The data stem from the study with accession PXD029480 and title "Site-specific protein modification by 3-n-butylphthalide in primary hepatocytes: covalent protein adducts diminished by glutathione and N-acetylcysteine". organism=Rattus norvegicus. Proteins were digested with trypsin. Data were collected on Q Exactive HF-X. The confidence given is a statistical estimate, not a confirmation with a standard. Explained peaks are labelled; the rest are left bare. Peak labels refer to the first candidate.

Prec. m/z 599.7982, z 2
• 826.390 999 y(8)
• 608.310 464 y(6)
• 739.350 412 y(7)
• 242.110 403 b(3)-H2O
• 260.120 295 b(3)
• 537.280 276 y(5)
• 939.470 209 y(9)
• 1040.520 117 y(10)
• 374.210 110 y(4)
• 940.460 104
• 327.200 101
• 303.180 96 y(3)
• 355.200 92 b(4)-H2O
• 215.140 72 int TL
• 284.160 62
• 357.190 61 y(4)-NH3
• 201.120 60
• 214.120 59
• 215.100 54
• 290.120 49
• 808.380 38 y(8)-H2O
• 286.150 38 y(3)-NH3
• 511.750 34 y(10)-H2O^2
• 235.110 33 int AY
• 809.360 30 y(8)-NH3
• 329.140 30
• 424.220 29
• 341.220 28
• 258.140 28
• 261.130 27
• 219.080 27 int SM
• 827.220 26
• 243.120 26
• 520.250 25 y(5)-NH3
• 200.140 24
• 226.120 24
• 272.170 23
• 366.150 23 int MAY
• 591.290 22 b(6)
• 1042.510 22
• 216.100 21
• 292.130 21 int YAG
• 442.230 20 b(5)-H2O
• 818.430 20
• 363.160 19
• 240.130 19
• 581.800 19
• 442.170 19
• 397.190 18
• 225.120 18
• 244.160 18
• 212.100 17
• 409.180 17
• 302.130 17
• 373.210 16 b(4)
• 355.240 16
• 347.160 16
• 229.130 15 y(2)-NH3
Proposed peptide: SATLSMAYAGAR 99%
Elemental formula: C50H83N15O17S | Precursor error: +0.5 ppm | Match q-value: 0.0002 | Observed mass: 1197.582 Da | Cleavage: one end was not made by the enzyme